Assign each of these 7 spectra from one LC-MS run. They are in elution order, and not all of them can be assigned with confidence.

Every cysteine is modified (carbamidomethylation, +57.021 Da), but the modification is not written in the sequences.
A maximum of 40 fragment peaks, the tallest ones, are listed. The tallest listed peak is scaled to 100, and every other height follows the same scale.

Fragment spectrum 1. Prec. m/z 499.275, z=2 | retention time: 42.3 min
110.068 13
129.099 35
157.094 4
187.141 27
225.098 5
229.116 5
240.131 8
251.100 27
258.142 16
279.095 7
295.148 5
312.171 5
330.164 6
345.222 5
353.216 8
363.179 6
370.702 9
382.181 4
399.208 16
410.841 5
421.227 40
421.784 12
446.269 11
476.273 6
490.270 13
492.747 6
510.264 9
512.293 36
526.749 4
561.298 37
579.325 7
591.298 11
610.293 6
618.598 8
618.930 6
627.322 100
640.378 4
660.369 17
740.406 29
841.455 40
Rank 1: GVTIDLSHR
Probability correct: 99%
Calculated mass: 996.5352 Da
Protein match: Elongation factor 1-alpha (tuf, A0A1N5VKZ6)
Position in protein: 70-78
Measured neutral mass: 996.535 Da
Peak labels: 399.208 -> y3, 512.293 -> y4, 627.322 -> y5, 740.406 -> y6, 370.702 -> y6++, 841.455 -> y7, 421.227 -> y7++, 157.094 -> b2, 258.142 -> b3, 295.148 -> y2-NH3, 382.181 -> y3-NH3, 610.293 -> y5-NH3, 240.131 -> b3-H2O, 353.216 -> b4-H2O, 490.270 -> p-H2O++, 225.098 -> internal-SH, 229.116 -> internal-ID, 330.164 -> internal-TID

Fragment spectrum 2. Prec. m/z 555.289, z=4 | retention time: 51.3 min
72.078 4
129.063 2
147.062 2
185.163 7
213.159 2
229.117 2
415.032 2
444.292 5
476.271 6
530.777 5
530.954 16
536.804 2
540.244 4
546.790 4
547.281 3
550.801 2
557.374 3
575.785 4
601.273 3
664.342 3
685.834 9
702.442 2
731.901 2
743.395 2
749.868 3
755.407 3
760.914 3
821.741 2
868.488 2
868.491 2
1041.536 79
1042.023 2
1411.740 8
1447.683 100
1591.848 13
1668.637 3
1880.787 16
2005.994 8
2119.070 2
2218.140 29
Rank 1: VLSENNHENTLVISDVGLHK
Probability correct: 60%
Measured neutral mass: 2217.127 Da
Peak labels: 755.407 -> y7, 868.488 -> y8, 2005.994 -> y18, 2119.070 -> y19, 213.159 -> b2, 185.163 -> a2, 2218.140 -> p

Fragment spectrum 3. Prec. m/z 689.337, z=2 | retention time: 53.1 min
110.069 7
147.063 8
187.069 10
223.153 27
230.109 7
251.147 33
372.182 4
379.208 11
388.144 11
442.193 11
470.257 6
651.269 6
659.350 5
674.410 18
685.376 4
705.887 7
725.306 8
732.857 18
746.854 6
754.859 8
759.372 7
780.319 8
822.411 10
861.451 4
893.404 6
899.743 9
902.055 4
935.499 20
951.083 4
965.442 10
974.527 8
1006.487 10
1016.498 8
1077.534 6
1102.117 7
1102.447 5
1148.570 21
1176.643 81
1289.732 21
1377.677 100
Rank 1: TQAALLESMEER
Probability correct: 90%
Calculated mass: 1376.6606 Da
Measured neutral mass: 1376.659 Da
Peak labels: 651.269 -> y5, 780.319 -> y6, 893.404 -> y7, 1006.487 -> y8, 1077.534 -> y9, 1148.570 -> y10, 230.109 -> b2, 372.182 -> b4

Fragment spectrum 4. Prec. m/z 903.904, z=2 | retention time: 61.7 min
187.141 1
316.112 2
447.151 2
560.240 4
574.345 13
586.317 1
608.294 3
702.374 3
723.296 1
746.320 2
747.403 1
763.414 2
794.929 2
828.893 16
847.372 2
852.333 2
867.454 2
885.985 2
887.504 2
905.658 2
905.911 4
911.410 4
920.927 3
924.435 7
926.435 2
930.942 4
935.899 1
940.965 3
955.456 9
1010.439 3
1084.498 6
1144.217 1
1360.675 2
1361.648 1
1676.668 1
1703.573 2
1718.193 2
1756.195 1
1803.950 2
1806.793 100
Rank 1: EDAMLYEPDYELYR
Probability correct: 90%
Calculated mass: 1805.7818 Da
Protein match: Small ribosomal subunit protein eS24 (rps24e, A0A1N5V8J5)
Position in protein: 76-89
Measured neutral mass: 1805.793 Da
Peak labels: 955.456 -> y7, 1084.498 -> y8, 316.112 -> b3, 447.151 -> b4, 560.240 -> b5, 723.296 -> b6, 852.333 -> b7

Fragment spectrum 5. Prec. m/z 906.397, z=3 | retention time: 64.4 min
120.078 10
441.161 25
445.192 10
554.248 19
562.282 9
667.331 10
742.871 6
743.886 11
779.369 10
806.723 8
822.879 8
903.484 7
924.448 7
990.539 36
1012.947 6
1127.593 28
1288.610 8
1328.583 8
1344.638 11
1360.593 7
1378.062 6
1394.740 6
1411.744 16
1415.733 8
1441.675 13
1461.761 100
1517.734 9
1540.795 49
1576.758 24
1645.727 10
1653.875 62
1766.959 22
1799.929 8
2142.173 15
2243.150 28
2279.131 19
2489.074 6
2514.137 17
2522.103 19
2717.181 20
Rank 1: DIFWMTGDEHDELGHVTEDSEVR
Probability correct: 60%
Measured neutral mass: 2716.169 Da
Peak labels: 1012.947 -> y18++, 2489.074 -> y21, 2717.181 -> p, 120.078 -> imm(F)

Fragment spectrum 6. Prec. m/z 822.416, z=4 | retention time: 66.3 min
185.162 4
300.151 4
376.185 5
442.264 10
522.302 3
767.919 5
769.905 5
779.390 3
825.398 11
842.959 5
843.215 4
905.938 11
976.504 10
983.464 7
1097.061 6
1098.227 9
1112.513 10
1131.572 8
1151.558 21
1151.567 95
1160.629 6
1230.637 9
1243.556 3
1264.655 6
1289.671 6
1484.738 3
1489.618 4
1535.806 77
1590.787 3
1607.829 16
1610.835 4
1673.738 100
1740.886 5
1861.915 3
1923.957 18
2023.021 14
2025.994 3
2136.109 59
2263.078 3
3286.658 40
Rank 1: IVPDVVTDQTAAHDLNLGYIPEGYTVESAAK
Probability correct: 60%
Measured neutral mass: 3285.635 Da
Peak labels: 1151.558 -> y11, 1264.655 -> y12, 1484.738 -> y14, 2023.021 -> b19, 2136.109 -> b20, 1151.567 -> y22-H2O++, 185.162 -> a2, 3286.658 -> p

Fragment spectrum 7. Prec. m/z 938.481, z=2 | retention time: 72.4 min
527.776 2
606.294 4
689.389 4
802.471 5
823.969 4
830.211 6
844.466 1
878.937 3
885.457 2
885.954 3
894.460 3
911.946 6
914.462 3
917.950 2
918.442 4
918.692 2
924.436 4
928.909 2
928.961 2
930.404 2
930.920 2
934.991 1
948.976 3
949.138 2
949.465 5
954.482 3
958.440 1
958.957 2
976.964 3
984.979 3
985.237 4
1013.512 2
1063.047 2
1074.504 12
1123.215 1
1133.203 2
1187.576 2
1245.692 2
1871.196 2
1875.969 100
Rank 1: LGIELYIPEITENDEK
Probability correct: 60%
Measured neutral mass: 1874.947 Da
Peak labels: 1074.504 -> y9, 1187.576 -> y10, 689.389 -> b6, 802.471 -> b7, 1875.969 -> p

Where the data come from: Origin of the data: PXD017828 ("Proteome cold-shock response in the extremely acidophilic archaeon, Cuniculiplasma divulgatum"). Derived from Cuniculiplasma divulgatum. The sample: strain: S5 (JCM 30642T); material: cells; medium: modified DSMZ medium 88. The digestion used trypsin.